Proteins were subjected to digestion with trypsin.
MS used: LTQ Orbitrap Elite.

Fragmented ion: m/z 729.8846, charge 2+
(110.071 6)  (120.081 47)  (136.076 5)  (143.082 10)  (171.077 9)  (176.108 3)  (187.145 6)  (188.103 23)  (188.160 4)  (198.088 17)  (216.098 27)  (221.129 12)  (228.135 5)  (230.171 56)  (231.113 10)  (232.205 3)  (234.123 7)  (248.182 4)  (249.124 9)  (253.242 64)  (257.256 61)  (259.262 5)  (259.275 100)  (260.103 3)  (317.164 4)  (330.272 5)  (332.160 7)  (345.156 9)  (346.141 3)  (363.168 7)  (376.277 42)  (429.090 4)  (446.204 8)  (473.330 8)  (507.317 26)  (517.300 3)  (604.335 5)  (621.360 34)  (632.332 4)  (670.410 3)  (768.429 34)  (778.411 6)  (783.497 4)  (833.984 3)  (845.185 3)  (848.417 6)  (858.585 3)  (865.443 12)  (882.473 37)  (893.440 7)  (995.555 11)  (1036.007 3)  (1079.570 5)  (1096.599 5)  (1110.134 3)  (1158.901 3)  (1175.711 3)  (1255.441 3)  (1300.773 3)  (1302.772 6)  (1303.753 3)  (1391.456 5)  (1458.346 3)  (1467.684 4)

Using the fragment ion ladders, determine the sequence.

The neutral mass calculated from the precursor m/z 729.8846 and charge 2+ is 1457.755 Da.

Take water plus a proton (19.018) as the start and read the y series from the C-terminus:
y1 376.277: +357.259 = K(+229.16)
y2 507.317: +131.040 = M
y3 621.360: +114.043 = N
y4 768.429: +147.069 = F
y5 882.473: +114.044 = N
y6 995.555: +113.082 = L/I
y7 1096.599: +101.044 = T
Subtracting the last y ion from MH+: 362.16 = an unassigned stretch

b ladder, read from the N-terminal end, beginning with a proton (1.007):
b2 216.098: +215.091 = a gap consistent with N + T, or Q + S
b3 363.168: +147.070 = F

So far the sequence reads <gap 215.091>FTLNFNMK[TMT6plex], with masses in place of the unread parts. L is written for L/I.

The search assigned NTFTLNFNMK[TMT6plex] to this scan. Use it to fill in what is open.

The gap of 215.091 is NT, calculated 215.091.
The peptide's calculated mass is 1457.754 Da.

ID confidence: firm
Ions assigned:
ion	m/z
Imm-F	120.081
a2	188.103
b2-H2O	198.088
b2	216.098
int(TF-CO)	221.129
int(LN)	228.135
cleaved tag	230.171
int(TF-H2O)	231.113
int(TF)	249.124
b3-H2O	345.156
b3-NH3	346.141
b3	363.168
y1	376.277
b4-H2O	446.204
y2	507.317
y3-NH3	604.335
y3	621.360
y4	768.429
y5-NH3	865.443
y5	882.473
y6	995.555
y7-NH3	1079.570
y7	1096.599